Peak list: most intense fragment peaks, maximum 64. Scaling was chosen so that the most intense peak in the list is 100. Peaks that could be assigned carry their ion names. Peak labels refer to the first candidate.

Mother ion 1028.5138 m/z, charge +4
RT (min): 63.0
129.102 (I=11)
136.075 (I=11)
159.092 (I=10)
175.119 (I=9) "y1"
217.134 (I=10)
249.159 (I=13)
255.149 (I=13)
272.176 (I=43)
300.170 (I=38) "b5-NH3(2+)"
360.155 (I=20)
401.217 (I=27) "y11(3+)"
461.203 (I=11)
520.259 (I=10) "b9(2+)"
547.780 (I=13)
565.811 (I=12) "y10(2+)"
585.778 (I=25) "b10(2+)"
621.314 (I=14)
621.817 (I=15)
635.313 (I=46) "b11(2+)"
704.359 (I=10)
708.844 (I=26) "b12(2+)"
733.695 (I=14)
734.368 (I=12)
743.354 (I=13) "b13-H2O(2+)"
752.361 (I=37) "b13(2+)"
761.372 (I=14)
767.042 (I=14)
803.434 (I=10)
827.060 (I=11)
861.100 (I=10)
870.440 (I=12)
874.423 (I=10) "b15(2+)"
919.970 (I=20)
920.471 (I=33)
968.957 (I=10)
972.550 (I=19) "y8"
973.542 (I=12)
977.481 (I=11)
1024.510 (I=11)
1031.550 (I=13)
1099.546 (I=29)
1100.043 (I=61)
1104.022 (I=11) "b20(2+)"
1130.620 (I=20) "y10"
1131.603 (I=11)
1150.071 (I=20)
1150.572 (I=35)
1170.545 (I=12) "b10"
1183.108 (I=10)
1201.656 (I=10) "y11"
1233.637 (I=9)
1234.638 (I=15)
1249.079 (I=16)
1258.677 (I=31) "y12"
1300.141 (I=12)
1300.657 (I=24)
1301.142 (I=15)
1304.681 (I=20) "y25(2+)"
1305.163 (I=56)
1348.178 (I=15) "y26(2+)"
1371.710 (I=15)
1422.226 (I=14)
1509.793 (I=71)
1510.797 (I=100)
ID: KISMRHDGNMVFSPFGMSLAMTGLMLGATGPTETQIKR
Match confidence: 0.90
Molecular formula: C177H292N50O52S5
Explained intensity: 30%
Cleavages seen: 12 of 37
Species: Homo sapiens
Neutral mass: 4110.026 Da

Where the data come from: Source organism: Homo sapiens. Proteins were proteolysed with trypsin. Method used for fragmentation: HCD.